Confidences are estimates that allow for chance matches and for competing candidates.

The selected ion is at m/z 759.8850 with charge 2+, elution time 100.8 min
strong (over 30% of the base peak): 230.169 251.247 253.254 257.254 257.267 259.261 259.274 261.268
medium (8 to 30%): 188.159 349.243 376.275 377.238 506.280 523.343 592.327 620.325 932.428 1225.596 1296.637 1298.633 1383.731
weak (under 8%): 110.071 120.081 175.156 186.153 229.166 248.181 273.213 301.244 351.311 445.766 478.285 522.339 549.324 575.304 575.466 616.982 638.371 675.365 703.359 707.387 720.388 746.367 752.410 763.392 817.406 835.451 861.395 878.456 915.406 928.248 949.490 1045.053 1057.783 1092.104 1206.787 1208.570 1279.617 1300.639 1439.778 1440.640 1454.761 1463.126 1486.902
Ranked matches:
1. [TMT6plex]-FENM[Oxidation]NDFK[TMT6plex], probability 99%
Mods: a TMT 6/10/11-plex tag on the N-terminus, oxidation on M4 and a TMT 6/10/11-plex tag on K8
Chemical formula: C62[13C]8H105N13[15N]2O20S
Theoretical neutral mass: 1517.7590 Da
Precursor error: -2.3 ppm
Explained intensity: 28%
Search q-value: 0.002
Order not fixed by the main ion series: none
Peaks accounted for: tag ion at 230.169; y2 at 523.343; b1 at 377.238; b6-CH4SO at 932.428; y1 at 376.275; b2 at 506.280; a3 at 592.327; b3 at 620.325; a1 at 349.243; y4 at 752.410; a2 at 478.285; y3 at 638.371; b5-CH4SO at 817.406; b4-CH4SO at 703.359; y6-CH4SO at 949.490; imm(F) at 120.081; y5-CH4SO at 835.451

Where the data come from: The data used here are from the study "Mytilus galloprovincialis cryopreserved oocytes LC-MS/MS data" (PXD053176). The sample analysed here came from Mytilus galloprovincialis. The sample: material: oocytes; multiplexed conditions: seawater control, DMSO 1.5 M, ethylene glycol 1.5 M, each cryoprotectant with flash freezing or monitored slow freezing; fraction: 5. Enzyme: trypsin. Instrument used: LTQ Orbitrap Elite.